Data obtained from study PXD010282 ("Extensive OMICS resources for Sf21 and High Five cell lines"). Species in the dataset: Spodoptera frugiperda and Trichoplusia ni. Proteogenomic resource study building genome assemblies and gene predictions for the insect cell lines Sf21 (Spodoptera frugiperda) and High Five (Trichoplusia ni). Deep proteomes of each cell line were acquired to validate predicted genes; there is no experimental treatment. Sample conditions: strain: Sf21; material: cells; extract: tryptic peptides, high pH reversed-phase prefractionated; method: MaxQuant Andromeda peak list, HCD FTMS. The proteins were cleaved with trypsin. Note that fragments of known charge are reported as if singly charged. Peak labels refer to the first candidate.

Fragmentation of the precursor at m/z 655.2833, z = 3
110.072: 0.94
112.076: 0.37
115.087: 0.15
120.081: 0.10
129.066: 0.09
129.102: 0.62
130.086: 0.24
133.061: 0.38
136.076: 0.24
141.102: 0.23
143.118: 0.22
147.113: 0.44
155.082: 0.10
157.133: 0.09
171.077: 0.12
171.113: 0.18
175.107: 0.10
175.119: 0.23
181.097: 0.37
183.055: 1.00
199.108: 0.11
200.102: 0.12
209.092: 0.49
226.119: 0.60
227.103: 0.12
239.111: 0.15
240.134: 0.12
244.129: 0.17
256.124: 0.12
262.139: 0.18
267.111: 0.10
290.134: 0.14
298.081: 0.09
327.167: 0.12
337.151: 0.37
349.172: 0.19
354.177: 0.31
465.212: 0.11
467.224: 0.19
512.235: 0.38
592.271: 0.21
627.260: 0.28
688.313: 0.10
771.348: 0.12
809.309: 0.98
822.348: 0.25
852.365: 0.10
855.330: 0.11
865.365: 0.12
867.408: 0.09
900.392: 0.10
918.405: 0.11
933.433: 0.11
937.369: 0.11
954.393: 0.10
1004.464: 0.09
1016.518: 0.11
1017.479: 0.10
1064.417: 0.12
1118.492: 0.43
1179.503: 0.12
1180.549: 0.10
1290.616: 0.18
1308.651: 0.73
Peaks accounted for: 133.06 y_1+, 171.11 b_2+, 688.31 b_6+, 918.41 b_8+, 1118.49 b_10+, 771.35 b_7-H2O+, 900.39 b_8-H2O+, 143.12 a_2+, 110.07 Imm-H
Rank 1: VADHHQTEAEMLHTC(cam)AN [uncertain]